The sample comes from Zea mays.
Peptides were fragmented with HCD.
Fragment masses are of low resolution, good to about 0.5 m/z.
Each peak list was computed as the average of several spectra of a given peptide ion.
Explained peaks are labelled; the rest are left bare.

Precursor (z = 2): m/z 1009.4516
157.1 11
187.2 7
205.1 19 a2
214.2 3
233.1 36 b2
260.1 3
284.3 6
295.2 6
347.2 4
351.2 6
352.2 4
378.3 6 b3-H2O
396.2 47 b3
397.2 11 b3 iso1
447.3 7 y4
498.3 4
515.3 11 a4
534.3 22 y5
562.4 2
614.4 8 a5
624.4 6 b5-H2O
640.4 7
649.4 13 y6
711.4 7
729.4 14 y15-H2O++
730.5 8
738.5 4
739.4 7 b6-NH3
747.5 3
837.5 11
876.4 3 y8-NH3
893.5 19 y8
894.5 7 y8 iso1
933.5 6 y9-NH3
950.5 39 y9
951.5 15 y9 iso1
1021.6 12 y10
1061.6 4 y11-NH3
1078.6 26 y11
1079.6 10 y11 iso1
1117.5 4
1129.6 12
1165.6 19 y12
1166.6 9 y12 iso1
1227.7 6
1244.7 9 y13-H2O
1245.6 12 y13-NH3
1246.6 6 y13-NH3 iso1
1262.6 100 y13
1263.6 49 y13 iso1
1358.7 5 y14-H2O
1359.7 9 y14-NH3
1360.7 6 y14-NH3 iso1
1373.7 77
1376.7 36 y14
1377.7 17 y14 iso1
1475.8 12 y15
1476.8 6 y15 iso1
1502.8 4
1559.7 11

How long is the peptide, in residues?
19 amino acid residues.

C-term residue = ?
Lysine, written K.

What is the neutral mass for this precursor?
2016.889 Da, the result of (m/z minus 1.00728) times 2.

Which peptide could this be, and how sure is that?
#1 TMYFVNPSGAGPFDSNGEK (prob. 0.99)